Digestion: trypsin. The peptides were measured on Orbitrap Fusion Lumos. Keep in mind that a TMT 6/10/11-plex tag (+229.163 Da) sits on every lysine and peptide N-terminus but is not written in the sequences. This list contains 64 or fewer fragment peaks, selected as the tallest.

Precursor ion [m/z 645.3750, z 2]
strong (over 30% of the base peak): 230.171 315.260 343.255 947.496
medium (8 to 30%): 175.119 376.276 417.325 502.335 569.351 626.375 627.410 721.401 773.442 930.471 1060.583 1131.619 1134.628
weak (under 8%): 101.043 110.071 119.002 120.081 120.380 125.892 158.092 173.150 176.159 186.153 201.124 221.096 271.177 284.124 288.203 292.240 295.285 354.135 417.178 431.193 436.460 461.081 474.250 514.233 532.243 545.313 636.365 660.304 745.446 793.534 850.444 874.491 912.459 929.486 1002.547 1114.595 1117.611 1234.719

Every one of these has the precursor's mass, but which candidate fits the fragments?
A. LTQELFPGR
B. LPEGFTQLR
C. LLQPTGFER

It is B, LPEGFTQLR.

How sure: 99%
Fragment matches: 175.119: y1, 288.203: y2, 721.401: y6, 850.444: y7, 947.496: y8, 474.250: y8^2, 343.255: b1, 569.351: b3, 626.375: b4, 773.442: b5, 874.491: b6, 1002.547: b7, 158.092: y1-NH3, 271.177: y2-NH3, 929.486: y8-H2O, 930.471: y8-NH3, 315.260: a1, 745.446: a5, 636.365: parent-H2O^2, 284.124: PEG internal, 431.193: PEGF internal, 532.243: PEGFT internal, 660.304: PEGFTQ internal, 120.081: immonium F, 230.171: tag ion